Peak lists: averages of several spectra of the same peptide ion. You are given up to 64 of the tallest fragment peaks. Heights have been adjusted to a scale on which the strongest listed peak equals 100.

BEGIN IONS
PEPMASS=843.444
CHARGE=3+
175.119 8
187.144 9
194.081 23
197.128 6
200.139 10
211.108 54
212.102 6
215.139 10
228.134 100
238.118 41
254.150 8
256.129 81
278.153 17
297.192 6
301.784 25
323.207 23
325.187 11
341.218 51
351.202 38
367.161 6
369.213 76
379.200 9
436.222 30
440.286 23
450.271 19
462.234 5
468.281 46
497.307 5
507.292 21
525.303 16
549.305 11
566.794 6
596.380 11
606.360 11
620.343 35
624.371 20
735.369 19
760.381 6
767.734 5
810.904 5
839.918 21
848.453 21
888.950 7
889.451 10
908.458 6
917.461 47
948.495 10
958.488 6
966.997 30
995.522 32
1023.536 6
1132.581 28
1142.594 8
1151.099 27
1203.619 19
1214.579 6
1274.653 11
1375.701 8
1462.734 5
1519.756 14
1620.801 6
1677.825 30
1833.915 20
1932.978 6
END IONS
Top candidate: VQPGTIVGVGTGSTAAHFIDALGTMK
Probability: 99%
Theoretical neutral mass: 2527.3105 Da | Explained intensity: 74% | Protein match: Ribose-5-phosphate isomerase A (rpiA, P0A7Z0) | Location: 18-43
Fragment assignments: internal TI-CO at 187.144, internal TI-H2O at 197.128, a2 at 200.139, b2-NH3 at 211.108, internal TI at 215.139, b2 at 228.134, internal PGT-H2O at 238.118, internal PGT at 256.129, y2 at 278.153, a3 at 297.192, b3 at 325.187, internal PGTI at 369.213, y3 at 379.200, y4 at 436.222, internal PGTIV at 468.281, internal PGTIVG at 525.303, y5 at 549.305, y10^2 at 566.794, y6 at 620.343, y7 at 735.369, y15^2 at 760.381, y24^3 at 767.734, y16^2 at 810.904, y8 at 848.453, y18^2 at 888.950, y18^2 iso1 at 889.451, y19-H2O^2 at 908.458, y19^2 at 917.461, y20-NH3^2 at 958.488, y20^2 at 966.997, y9 at 995.522, y21^2 at 1023.536, y10 at 1132.581, y24-NH3^2 at 1142.594, y24^2 at 1151.099, y11 at 1203.619, y12 at 1274.653, y13 at 1375.701, y14 at 1462.734, y15 at 1519.756, y16 at 1620.801, y17 at 1677.825, y19 at 1833.915, y20 at 1932.978

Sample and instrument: Sample source (organism): Escherichia coli. Which fragmentation method? HCD.